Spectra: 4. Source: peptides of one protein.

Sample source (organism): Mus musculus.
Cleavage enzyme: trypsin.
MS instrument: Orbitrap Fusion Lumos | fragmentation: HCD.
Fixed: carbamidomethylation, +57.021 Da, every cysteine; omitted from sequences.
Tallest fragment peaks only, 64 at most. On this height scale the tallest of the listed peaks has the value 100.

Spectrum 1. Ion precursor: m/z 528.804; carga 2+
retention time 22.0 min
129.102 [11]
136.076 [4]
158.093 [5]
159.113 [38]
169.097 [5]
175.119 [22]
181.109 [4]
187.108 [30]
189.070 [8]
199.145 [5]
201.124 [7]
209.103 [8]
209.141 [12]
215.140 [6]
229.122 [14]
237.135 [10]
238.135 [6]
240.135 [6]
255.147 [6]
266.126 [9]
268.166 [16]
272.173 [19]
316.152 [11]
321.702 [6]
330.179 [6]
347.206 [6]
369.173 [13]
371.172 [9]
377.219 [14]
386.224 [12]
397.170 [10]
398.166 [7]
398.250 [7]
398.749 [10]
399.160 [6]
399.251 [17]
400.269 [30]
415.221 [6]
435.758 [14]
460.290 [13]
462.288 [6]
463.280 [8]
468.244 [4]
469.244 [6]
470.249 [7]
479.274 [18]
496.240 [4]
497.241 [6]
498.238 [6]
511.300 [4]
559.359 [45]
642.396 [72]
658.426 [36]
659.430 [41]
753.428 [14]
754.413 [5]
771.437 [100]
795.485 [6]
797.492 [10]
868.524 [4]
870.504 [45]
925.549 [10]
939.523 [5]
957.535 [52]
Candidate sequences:
1. VSVEIEKPR, confident, 99%
What each peak is: 158.09 -> y1-NH3 | 159.11 -> a2 | 169.10 -> b2-H2O | 175.12 -> y1 | 187.11 -> b2 | 201.12 -> internal VE-CO | 229.12 -> internal VE | 255.15 -> y2-NH3 | 268.17 -> b3-H2O | 272.17 -> y2 | 316.15 -> internal SVE | 321.70 -> y5²⁺ | 377.22 -> y6-H2O²⁺ | 386.22 -> y6²⁺ | 400.27 -> y3 | 415.22 -> b4 | 435.76 -> y7²⁺ | 479.27 -> y8²⁺ | 511.30 -> y4-H2O | 642.40 -> y5 | 753.43 -> y6-H2O | 754.41 -> y6-NH3 | 771.44 -> y6 | 870.50 -> y7 | 939.52 -> y8-H2O | 957.54 -> y8

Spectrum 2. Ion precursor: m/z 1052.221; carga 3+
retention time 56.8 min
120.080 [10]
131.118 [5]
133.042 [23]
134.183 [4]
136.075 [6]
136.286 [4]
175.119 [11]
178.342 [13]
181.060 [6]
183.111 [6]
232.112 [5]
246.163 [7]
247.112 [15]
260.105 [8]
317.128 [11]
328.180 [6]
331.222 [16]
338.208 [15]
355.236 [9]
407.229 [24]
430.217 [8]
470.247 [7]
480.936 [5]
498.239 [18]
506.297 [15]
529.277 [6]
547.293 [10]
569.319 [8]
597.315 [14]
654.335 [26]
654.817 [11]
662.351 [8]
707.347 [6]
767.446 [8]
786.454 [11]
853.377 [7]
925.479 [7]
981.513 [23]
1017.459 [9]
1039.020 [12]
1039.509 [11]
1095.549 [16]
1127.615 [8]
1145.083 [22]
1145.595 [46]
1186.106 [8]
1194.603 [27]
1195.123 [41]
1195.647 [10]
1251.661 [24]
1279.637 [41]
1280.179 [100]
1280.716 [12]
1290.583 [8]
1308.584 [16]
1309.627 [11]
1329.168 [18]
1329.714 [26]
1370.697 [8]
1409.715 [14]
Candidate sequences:
1. (-17.03)-QILCVGLVVLDIINVVDKYPEEDTDRR, confident, 99%
What each peak is: 133.04 -> imm. C(cam) | 136.08 -> imm. Y | 175.12 -> y1 | 317.13 -> internal CVG | 331.22 -> y2 | 338.21 -> b3 | 470.25 -> a4 | 498.24 -> b4 | 529.28 -> y4-H2O | 547.29 -> y4 | 597.32 -> b5 | 654.34 -> b6 | 654.82 -> y10²⁺ | 981.51 -> y16²⁺ | 1017.46 -> y8 | 1039.02 -> y17²⁺ | 1095.55 -> y18²⁺ | 1145.08 -> y19²⁺ | 1145.60 -> y19²⁺+i | 1186.11 -> y20-NH3²⁺ | 1194.60 -> y20²⁺ | 1290.58 -> y10-H2O

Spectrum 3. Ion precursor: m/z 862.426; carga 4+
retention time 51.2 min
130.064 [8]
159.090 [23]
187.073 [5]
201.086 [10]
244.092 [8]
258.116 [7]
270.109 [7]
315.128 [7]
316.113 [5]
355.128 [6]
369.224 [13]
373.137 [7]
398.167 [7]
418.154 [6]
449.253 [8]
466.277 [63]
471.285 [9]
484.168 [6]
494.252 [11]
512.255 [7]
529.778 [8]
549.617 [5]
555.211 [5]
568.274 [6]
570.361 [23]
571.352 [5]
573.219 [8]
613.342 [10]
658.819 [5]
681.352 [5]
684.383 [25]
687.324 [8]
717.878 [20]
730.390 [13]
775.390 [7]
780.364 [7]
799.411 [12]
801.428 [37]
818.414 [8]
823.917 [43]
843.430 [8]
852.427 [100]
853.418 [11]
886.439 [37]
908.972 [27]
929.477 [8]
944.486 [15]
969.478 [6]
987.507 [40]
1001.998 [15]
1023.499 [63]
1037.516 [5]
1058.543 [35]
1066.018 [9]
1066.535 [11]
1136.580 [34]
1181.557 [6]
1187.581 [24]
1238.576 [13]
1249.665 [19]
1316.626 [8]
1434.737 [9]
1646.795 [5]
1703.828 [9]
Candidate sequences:
1. KGATLVCAWAEEGADALGPDGQLLHSDAFPPPR, confident, 99%
What each peak is: 159.09 -> imm. W | 187.07 -> internal EG | 201.09 -> internal AE | 244.09 -> internal GAD | 270.11 -> internal GPD | 315.13 -> internal GADA | 316.11 -> internal EEG | 369.22 -> y3 | 373.14 -> internal EGAD | 398.17 -> internal PDGQ | 418.15 -> internal CAW | 449.25 -> y4-NH3 | 466.28 -> y4 | 471.29 -> b5 | 494.25 -> b9²⁺ | 512.26 -> y9²⁺ | 529.78 -> b10²⁺ | 549.62 -> y15³⁺ | 570.36 -> b6 | 613.34 -> y5 | 658.82 -> b12²⁺ | 684.38 -> y6 | 687.32 -> b13²⁺ | 717.88 -> y13²⁺ | 730.39 -> b7 | 775.39 -> y14²⁺ | 780.36 -> b15²⁺ | 799.41 -> y7 | 801.43 -> b8 | 823.92 -> y15²⁺ | 843.43 -> y16-H2O²⁺ | 852.43 -> y16²⁺ | 886.44 -> y8 | 908.97 -> y17²⁺ | 944.49 -> y18²⁺ | 987.51 -> b9 | 1002.00 -> y19²⁺ | 1023.50 -> y9 | 1037.52 -> y20²⁺ | 1058.54 -> b10 | 1066.02 -> y21²⁺ | 1136.58 -> y10 | 1187.58 -> b11 | 1249.67 -> y11 | 1316.63 -> b12 | 1434.74 -> y13 | 1703.83 -> y16

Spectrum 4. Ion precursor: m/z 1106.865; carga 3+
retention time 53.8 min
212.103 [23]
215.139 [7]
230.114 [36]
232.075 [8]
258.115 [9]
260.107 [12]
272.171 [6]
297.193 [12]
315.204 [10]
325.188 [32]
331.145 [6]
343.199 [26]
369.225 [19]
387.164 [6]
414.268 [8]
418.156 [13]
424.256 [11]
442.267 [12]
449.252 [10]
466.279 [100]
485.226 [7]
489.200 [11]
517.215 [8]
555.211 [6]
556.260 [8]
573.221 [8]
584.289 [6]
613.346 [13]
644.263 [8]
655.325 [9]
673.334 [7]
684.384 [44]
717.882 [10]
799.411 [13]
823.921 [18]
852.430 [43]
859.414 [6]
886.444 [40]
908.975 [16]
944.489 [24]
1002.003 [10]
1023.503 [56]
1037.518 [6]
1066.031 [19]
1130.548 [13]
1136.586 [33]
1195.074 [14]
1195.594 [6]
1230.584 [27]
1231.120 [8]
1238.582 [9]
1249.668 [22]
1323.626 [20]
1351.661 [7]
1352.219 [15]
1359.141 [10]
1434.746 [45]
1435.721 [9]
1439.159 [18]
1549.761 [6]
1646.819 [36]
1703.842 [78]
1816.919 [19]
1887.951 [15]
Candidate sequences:
1. GATLVCAWAEEGADALGPDGQLLHSDAFPPPR, confident, 99%
What each peak is: 212.10 -> b3-H2O | 215.14 -> internal TL | 230.11 -> b3 | 232.08 -> internal CA | 260.11 -> internal VC | 272.17 -> y2 | 315.20 -> a4 | 325.19 -> b4-H2O | 331.15 -> internal VCA | 343.20 -> b4 | 369.23 -> y3 | 387.16 -> internal WAE | 414.27 -> a5 | 418.16 -> internal CAW | 424.26 -> b5-H2O | 442.27 -> b5 | 449.25 -> y4-NH3 | 466.28 -> y4 | 584.29 -> b6-H2O | 613.35 -> y5 | 655.33 -> b7-H2O | 673.33 -> b7 | 684.38 -> y6 | 717.88 -> y13²⁺ | 799.41 -> y7 | 823.92 -> y15²⁺ | 852.43 -> y16²⁺ | 859.41 -> b8 | 886.44 -> y8 | 908.98 -> y17²⁺ | 944.49 -> y18²⁺ | 1002.00 -> y19²⁺ | 1023.50 -> y9 | 1037.52 -> y20²⁺ | 1066.03 -> y21²⁺ | 1130.55 -> y22²⁺ | 1136.59 -> y10 | 1195.07 -> y23²⁺ | 1230.58 -> y24²⁺ | 1249.67 -> y11 | 1323.63 -> y25²⁺ | 1359.14 -> y26²⁺ | 1434.75 -> y13 | 1439.16 -> y27²⁺ | 1549.76 -> y14 | 1646.82 -> y15 | 1703.84 -> y16 | 1816.92 -> y17 | 1887.95 -> y18

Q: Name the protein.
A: Ketohexokinase (Khk, P97328).

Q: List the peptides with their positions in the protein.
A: QILCVGLVVLDIINVVDKYPEEDTDRR (5-31), VSVEIEKPR (168-176), KGATLVCAWAEEGADALGPDGQLLHSDAFPPPR (217-249), GATLVCAWAEEGADALGPDGQLLHSDAFPPPR (218-249).

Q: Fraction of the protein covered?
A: 69 of 298 residues, which is 23%.